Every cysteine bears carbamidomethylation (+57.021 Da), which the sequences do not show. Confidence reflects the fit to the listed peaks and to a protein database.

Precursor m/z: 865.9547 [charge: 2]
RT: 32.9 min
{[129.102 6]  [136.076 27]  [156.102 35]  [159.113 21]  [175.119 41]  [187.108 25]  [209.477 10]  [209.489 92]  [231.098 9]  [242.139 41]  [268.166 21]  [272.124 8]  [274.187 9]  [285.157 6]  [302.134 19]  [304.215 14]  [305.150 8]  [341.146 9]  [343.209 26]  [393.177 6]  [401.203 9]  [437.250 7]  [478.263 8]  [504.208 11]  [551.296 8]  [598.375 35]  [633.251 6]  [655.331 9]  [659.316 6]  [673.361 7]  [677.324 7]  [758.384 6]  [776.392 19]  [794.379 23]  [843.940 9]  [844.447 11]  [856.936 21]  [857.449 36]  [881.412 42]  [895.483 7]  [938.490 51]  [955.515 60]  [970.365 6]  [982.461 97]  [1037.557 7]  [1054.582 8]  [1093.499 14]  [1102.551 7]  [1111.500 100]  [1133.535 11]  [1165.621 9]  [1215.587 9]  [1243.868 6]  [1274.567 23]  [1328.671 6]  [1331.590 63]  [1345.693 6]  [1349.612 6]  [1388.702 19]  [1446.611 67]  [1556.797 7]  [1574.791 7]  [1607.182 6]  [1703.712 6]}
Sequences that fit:
1. VGGATYQVPMEVRPAR, probability 99%
Formula: C75H123N23O22S
Calculated monoisotopic mass: 1729.8934 Da
Precursor mass error: +0.9 ppm
Intensity explained: 35%
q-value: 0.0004
Residues whose order the peaks leave open: V1-G2, G3-A4, Y6-Q7, P9-E11, V12-R13, P14-A15
Fragment ions:
m/z 129.102: a2
m/z 136.076: imm(Y)
m/z 175.119: y1
m/z 285.157: b4
m/z 343.209: y3
m/z 393.177: internal TYQ
m/z 478.263: y8^2
m/z 598.375: y5
m/z 659.316: b7-H2O
m/z 673.361: y11^2
m/z 677.324: b7
m/z 758.384: b8-H2O
m/z 776.392: b8
m/z 856.936: p-H2O^2
m/z 857.449: p-NH3^2
m/z 938.490: y8-NH3
m/z 955.515: y8
m/z 1037.557: y9-NH3
m/z 1054.582: y9
m/z 1133.535: b11
m/z 1165.621: y10-NH3
m/z 1215.587: b12-NH3
m/z 1328.671: y11-NH3
m/z 1345.693: y11
m/z 1388.702: b13
m/z 1556.797: b15
m/z 1574.791: y14

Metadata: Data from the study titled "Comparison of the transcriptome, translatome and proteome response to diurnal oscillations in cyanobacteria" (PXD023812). Sample origin: Synechocystis sp. PCC 6803 substr. GT-I. Sample conditions: strain: PCC 6803 substrain GT-I; material: cells; medium: BG-11; setting: turbidostat photobioreactor, artificial day-night light regime, 7% CO2. Protease for the digest: trypsin. The instrument in this experiment was Q Exactive HF; ions were fragmented by HCD.